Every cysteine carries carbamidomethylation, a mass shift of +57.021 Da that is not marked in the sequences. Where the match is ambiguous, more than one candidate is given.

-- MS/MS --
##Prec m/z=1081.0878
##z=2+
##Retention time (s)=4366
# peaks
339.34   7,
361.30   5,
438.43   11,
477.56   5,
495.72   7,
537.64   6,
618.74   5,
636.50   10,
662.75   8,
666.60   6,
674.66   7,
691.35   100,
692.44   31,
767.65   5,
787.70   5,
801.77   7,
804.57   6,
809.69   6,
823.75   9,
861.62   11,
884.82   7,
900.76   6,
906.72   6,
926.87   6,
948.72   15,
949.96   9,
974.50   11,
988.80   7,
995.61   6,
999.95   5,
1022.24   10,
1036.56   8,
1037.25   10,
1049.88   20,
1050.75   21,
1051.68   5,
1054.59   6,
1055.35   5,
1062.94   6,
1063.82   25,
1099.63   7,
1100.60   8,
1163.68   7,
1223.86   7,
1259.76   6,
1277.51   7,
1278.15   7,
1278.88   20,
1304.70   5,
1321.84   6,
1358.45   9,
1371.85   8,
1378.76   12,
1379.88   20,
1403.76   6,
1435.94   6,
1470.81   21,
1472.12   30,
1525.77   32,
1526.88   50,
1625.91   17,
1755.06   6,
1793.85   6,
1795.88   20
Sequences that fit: {"VPGIGLVFTDLTSGIPANFSR": 0.99}
PTMs: none
Chemical formula: C99H157N25O29
Calculated mass: 2160.1579 Da
Error: +1.5 ppm
Intensity explained: 37%
Bonds covered: 9 of 20
From protein: Potassium transporter 2 (POT2, O22881)
Order taken from the database: V1-L6, D10-L11, P16-R21
Identified fragments:
691.35 → y6
804.57 → y7
861.62 → y8
948.72 → y9
1049.88 → y10
1378.76 → y13
1525.77 → y14
537.64 → b6
636.50 → b7
884.82 → b9
1470.81 → b15
1259.76 → y12-H2O
339.34 → a4
692.44 → y6 isotope

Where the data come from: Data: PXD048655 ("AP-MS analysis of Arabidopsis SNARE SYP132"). Origin (species): Arabidopsis thaliana. The sample: material: plasma membrane fraction, GFP-trap co-immunoprecipitate. Cleaved with trypsin. Measured on LTQ Orbitrap Elite (CID). MS2 resolution: low (0.5 m/z tolerance).